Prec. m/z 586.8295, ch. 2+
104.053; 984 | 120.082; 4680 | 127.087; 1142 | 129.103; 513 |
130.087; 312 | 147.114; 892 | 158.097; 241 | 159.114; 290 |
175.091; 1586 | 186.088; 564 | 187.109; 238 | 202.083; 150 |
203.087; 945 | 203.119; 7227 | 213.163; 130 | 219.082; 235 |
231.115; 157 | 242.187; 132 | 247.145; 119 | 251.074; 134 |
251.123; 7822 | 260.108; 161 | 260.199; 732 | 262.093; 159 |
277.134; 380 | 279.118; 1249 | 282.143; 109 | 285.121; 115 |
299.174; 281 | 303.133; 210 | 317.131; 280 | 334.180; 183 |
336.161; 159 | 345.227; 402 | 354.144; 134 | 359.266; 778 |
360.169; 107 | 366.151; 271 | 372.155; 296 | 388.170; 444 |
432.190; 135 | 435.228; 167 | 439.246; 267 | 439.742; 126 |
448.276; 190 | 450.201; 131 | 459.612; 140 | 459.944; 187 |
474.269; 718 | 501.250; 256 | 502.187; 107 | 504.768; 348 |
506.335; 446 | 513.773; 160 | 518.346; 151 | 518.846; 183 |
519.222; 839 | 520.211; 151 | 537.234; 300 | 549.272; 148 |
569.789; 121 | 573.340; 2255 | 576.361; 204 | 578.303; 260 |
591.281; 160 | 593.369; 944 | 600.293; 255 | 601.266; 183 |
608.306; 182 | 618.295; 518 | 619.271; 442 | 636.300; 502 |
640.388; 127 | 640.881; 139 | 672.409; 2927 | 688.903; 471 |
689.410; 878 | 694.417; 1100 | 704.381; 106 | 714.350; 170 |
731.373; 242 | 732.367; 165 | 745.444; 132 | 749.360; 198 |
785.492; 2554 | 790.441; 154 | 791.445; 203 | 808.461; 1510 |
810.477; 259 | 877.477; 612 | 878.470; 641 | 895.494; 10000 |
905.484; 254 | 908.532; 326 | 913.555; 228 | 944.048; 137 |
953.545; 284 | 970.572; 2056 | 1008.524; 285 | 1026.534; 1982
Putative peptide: AMGQLVVERLG
Chance of being right: 0.99
Chemical formula: C50H89N15O15S; Monoisotopic mass: 1171.6383 Da; Share of listed intensity explained: 22%; Cleavages seen: 7 of 10; Observed mass: 1171.644 Da; Residues whose order the peaks leave open: A1-M2, R9-G11
What each peak is: 104.05 = Imm-M, 175.09 = a2, 203.09 = b2, 260.11 = b3, 299.17 = internal GQL, 317.13 = internal MGQ, 345.23 = y3, 388.17 = b4, 448.28 = y8-H2O(2+), 474.27 = y4, 501.25 = b5, 573.34 = y5, 672.41 = y6, 785.49 = y7, 913.56 = y8, 953.55 = y9-NH3, 970.57 = y9
Probable co-eluting peptide: FMSNTSFVLK/2 at m/z 587.30, with 147.11 = y1, 260.20 = y2, 279.12 = b2, 359.27 = y3, 366.15 = b3, 506.34 = y4, 593.37 = y5, 694.42 = y6, 808.46 = y7, 895.49 = y8, 1026.53 = y9

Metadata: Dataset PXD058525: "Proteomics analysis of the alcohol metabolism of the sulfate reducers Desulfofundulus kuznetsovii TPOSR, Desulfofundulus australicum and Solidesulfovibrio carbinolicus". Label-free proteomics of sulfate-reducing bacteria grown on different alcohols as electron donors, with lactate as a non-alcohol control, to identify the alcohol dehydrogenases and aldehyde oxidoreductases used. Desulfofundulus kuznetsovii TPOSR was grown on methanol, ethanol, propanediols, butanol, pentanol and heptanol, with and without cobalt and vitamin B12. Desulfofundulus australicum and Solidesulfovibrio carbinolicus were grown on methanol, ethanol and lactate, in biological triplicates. Cleaved with trypsin. Peptides were fragmented with HCD and the spectra were recorded on Orbitrap Exploris 480.